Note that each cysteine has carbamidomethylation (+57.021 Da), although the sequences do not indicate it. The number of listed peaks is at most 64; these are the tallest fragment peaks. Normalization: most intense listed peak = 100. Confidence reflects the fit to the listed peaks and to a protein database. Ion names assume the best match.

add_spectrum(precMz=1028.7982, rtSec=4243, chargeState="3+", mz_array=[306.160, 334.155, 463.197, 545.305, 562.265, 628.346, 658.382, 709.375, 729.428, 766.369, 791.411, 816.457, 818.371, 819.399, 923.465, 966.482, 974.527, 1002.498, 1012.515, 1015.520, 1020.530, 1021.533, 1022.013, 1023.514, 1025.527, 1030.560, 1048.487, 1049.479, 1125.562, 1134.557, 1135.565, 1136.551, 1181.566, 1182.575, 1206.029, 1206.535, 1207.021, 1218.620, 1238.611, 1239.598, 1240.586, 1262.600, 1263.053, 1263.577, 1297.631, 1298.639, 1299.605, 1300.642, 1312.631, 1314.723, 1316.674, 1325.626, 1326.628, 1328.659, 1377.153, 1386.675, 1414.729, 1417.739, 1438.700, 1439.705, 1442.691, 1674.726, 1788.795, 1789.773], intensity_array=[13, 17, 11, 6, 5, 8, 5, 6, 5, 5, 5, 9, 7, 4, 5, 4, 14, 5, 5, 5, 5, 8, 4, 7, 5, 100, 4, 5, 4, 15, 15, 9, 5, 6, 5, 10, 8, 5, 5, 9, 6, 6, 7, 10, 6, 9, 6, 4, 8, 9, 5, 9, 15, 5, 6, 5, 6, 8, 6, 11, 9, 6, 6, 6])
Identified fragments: 545.305 y4+; 658.382 y5+; 729.428 y6+; 816.457 y7+; 974.527 y9+; 1134.557 y10+; 334.155 b2+; 463.197 b3+; 562.265 b4+; 1297.631 b11+; 306.160 a2+; 1135.565 y10+ isotope; 1298.639 b11+ isotope
Rank 1: FWEVIGEEHGIDCAGSYCGTSALQLER
Match confidence: highly likely, 90%
PTMs: only the fixed ones
Calculated monoisotopic mass: 3083.3753 Da
Error: -0.8 ppm
Bonds covered: 10 of 26
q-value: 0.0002
Source protein: Tubulin beta-1 chain (Tubb1, A2AQ07)
Taxon: Mus musculus
Observed mass: 3083.373 Da
Stretches of unproven order: F1-W2, I5-I11, D12-Y17, G19-T20, Q24-R27

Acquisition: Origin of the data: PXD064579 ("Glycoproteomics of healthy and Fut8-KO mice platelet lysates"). Organism of origin: Mus musculus. Recorded for this sample: material: platelet lysate; extract: HILIC glycopeptide enrichment of tryptic peptides. Protease: trypsin. Note that the data were acquired on Orbitrap Exploris 480 with HCD fragmentation.